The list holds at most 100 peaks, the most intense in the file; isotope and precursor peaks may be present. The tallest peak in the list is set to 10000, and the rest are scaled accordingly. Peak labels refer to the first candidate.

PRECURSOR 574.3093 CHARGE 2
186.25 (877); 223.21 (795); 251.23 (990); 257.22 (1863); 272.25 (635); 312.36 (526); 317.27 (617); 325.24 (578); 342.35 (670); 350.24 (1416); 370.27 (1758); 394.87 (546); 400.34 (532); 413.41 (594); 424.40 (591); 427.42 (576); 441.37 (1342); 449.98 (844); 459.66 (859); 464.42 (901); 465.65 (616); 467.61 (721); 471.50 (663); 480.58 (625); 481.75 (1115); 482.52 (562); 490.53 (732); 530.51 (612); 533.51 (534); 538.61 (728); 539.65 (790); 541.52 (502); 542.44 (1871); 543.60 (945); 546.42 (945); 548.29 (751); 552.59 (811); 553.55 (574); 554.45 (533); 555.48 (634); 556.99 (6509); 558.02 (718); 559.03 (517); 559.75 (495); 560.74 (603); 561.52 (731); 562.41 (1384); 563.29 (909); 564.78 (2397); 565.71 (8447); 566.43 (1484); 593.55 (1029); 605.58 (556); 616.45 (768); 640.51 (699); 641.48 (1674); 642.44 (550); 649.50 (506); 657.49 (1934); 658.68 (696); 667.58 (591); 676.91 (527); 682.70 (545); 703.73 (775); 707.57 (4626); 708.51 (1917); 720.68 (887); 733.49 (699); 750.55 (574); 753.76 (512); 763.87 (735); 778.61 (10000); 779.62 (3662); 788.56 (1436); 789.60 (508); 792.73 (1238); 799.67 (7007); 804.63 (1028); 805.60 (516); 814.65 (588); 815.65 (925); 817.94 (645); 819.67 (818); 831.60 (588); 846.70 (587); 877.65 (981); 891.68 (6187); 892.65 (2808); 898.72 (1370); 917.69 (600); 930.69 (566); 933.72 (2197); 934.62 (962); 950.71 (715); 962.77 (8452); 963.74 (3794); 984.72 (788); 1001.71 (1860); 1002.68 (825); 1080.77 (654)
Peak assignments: b2+ = 186.25, b3+ = 257.22, a4+ = 342.35, b4+ = 370.27, a5+ = 413.41, b5-NH3+ = 424.40, b5+ = 441.37, y4+ = 464.42, b6+ = 555.48, precursor-H2O++ = 565.71, y5+ = 593.55, y6+ = 707.57, y6+ isotope = 708.51, y7+ = 778.61, y7+ isotope = 779.62, b8+ = 831.60, y8+ = 891.68, y8+ isotope = 892.65, y9+ = 962.77, y9+ isotope = 963.74, b10-NH3+ = 984.72, b10+ = 1001.71, b10+ isotope = 1002.68
Peptide: GQALANEFGIK, very strong
Mods: none; Chemical formula: C51H82N14O16; Error: +0.6 ppm; Intensity explained: 46%; Protein match: Rab family GTPase (Rab8b-1, D8QS43); Neutral mass: 1146.604 Da; Residues the ladder does not order: G1-Q2, G9-I10

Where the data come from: Sample origin: Selaginella moellendorffii. Conditions of this sample: run type: fraction series; material: green tissue; extract: native protein extract, size exclusion chromatography; fraction: SEC fraction 20. enzyme=trypsin. Acquired on Orbitrap Fusion Lumos. Expect fragment mass errors of up to 0.5 m/z.